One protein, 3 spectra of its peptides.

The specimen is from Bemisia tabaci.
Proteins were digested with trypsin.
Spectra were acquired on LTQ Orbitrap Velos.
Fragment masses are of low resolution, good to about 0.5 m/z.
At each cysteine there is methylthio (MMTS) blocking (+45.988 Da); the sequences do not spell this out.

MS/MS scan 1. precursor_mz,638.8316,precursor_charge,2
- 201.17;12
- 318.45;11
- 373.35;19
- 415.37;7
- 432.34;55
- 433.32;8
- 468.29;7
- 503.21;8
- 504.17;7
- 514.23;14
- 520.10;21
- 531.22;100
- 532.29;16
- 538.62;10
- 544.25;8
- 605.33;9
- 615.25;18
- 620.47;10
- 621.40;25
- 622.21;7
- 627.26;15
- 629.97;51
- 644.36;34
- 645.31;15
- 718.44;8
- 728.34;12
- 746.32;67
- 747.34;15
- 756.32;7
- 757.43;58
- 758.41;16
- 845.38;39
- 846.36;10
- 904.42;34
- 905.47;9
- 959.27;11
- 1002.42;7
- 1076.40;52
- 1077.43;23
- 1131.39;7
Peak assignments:
| m/z | ion |
|---|---|
| 432.34 | y4 |
| 531.22 | y5 +V |
| 644.36 | y6 +I |
| 757.43 | y7 +L |
| 904.42 | y8 +F |
| 1076.40 | y10 +GD |
| 538.62 | y10++ |
| 201.17 | b2 +AE |
| 520.10 | b5 +GDF |
| 746.32 | b7 +LI |
| 845.38 | b8 +V |
| 959.27 | b9 +N |
| 415.37 | y4-NH3 |
| 514.23 | y5-NH3 |
| 627.26 | y6-NH3 |
| 1002.42 | y9-NH3 |
| 615.25 | b6-H2O |
| 728.34 | b7-H2O |
| 605.33 | a6 |
| 718.44 | a7 |
| 629.97 | precursor-H2O++ |
| 433.32 | y4 isotope |
| 532.29 | y5 isotope |
| 645.31 | y6 isotope |
| 747.34 | b7 isotope |
| 758.41 | y7 isotope |
| 846.36 | b8 isotope |
| 905.47 | y8 isotope |
| 1077.43 | y10 isotope |
Call: AEGDFLIVNGNK
Chance of being right: 99%

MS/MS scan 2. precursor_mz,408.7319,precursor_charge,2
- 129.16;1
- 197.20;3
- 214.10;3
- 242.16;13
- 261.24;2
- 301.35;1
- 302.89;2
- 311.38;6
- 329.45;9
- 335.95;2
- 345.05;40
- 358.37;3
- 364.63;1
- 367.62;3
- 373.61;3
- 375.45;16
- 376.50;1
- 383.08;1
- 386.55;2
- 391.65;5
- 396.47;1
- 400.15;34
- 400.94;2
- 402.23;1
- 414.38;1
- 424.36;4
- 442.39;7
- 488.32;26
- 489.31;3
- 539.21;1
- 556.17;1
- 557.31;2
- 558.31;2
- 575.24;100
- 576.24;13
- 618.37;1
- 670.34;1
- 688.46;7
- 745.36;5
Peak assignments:
| m/z | ion |
|---|---|
| 261.24 | y2 +NK |
| 375.45 | y3 +N |
| 488.32 | y4 +L |
| 575.24 | y5 +S |
| 688.46 | y6 +I |
| 345.05 | y6++ |
| 745.36 | y7 +G |
| 373.61 | y7++ |
| 242.16 | b3 +AGI |
| 329.45 | b4 +S |
| 442.39 | b5 +L |
| 311.38 | b4-H2O |
| 424.36 | b5-H2O |
| 214.10 | a3 |
| 400.15 | precursor-H2O++ |
| 376.50 | y3 isotope |
| 489.31 | y4 isotope |
| 576.24 | y5 isotope |
Call: AGISLNNK
Chance of being right: 99%

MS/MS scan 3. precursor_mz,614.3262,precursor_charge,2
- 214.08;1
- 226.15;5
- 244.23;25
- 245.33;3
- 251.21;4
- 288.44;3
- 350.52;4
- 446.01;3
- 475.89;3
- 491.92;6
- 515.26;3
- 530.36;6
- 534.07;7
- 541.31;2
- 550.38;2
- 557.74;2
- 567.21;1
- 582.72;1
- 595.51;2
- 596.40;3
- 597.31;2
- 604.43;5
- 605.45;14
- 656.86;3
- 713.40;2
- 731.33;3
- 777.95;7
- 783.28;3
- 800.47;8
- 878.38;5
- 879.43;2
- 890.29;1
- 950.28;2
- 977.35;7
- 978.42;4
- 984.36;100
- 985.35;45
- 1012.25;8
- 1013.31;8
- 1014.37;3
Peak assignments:
| m/z | ion |
|---|---|
| 244.23 | y2 +PK |
| 515.26 | y4 +RD |
| 731.33 | y6 +SE |
| 878.38 | y7 +F |
| 977.35 | y8 +V |
| 557.74 | y9++ +H |
| 251.21 | b2 +IH |
| 984.36 | b8 |
| 226.15 | y2-H2O |
| 605.45 | precursor-H2O++ |
| 879.43 | y7 isotope |
| 978.42 | y8 isotope |
| 985.35 | b8 isotope |
Call: IHVFSERDPK
Chance of being right: 99%

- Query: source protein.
  Glyceraldehyde-3-phosphate dehydrogenase (BEMITA_LOCUS8177, M9V879).

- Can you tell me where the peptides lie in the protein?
  AEGDFLIVNGNK (59-70), IHVFSERDPK (71-80), AGISLNNK (296-303).

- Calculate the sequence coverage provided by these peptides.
  30 of its 332 residues (9%).